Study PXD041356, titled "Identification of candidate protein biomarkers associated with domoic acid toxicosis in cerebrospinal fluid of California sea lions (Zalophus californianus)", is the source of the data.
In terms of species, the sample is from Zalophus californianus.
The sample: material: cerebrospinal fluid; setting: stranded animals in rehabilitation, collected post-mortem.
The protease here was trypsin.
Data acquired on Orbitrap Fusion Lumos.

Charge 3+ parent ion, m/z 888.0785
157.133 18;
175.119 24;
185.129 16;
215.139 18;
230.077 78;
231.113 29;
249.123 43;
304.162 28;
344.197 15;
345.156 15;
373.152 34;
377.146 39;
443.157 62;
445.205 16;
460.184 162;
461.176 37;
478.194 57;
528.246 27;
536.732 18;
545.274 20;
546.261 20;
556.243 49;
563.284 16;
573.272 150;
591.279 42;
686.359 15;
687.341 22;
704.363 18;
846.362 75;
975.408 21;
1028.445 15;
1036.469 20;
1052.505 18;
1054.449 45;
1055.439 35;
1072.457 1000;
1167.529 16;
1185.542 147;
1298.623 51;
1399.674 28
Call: ALAEEVEIQDGPNEDGEMFMRPGK (60%) or something unlisted (40%)
Measured neutral mass: 2661.214 Da
Explained peaks: a2 at 157.133, b2 at 185.129, y9 at 1052.505, y10 at 1167.529